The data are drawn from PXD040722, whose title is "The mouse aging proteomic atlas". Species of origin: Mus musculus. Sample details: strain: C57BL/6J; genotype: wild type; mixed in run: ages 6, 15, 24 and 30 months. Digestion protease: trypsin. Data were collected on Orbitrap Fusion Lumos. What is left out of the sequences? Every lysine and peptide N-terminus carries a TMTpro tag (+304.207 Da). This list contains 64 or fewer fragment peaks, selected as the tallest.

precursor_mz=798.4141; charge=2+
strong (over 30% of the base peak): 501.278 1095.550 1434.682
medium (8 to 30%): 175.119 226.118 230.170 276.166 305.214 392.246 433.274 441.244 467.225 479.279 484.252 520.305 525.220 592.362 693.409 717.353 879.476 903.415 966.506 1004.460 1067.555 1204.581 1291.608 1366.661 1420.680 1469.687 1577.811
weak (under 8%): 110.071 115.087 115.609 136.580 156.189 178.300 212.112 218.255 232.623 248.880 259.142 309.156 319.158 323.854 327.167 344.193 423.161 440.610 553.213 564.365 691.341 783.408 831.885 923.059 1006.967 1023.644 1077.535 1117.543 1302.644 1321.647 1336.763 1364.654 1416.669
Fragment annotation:
* 175.119 = y1
* 276.166 = y2
* 501.278 = y4
* 717.353 = y6
* 903.415 = y8
* 1004.460 = y9
* 1117.543 = y10
* 1204.581 = y11
* 392.246 = b1
* 479.279 = b2
* 592.362 = b3
* 693.409 = b4
* 879.476 = b6
* 966.506 = b7
* 1095.550 = b8
* 259.142 = y2-NH3
* 484.252 = y4-NH3
* 1077.535 = b8-H2O
* 1302.644 = b10-H2O
* 564.365 = a3
* 1067.555 = a8
* 226.118 = int PQ
* 309.156 = int PQT-H2O
* 327.167 = int PQT
* 305.214 = tag ion
Top hit: SSLTGESEPQTR
Probability: 0.99
Modifications: only the fixed ones
Formula: C59[13C]7H111N17[15N]2O26
Monoisotopic mass: 1594.8123 Da
Error: +0.8 ppm
Bonds covered: 9 of 11
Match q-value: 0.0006
Cleavage: one end was not made by the enzyme
Order not fixed by the main ion series: G5-E6, P9-Q10